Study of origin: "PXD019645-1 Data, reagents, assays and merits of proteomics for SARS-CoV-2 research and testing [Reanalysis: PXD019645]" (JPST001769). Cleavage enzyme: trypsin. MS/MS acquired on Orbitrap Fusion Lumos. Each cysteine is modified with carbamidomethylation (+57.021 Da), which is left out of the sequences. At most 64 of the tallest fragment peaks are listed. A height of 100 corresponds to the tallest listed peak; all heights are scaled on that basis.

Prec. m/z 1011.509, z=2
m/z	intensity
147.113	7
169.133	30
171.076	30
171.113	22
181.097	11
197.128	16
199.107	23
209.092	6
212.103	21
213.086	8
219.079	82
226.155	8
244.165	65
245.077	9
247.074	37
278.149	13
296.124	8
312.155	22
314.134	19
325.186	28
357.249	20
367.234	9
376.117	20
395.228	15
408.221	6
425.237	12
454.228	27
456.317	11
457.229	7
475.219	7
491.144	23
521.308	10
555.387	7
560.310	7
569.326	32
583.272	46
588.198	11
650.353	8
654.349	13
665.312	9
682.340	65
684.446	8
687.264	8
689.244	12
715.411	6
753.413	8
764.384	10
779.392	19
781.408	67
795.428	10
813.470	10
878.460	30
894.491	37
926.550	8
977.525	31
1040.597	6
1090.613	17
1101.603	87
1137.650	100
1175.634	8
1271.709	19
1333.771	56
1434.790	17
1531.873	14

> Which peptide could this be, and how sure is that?
DMEDPTPVPNIEEVVLPK
Confidence: high
Other possibilities: none close

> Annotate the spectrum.
- 147.11: y1
- 219.08: a2
- 226.16: y2-H2O
- 244.17: y2
- 247.07: b2
- 296.12: DPT-H2O internal
- 314.13: DPT internal
- 325.19: PNI internal
- 357.25: y3
- 376.12: b3
- 395.23: PTPV internal
- 408.22: PVPN internal
- 454.23: PNIE internal
- 456.32: y4
- 457.23: EEVV internal
- 491.14: b4
- 521.31: PVPNI internal
- 555.39: y5
- 569.33: y10++
- 583.27: PNIEE internal
- 588.20: b5
- 650.35: PVPNIE internal
- 682.34: PNIEEV internal
- 689.24: b6
- 813.47: y7
- 926.55: y8
- 1040.60: y9
- 1137.65: y10
- 1333.77: y12
- 1531.87: y14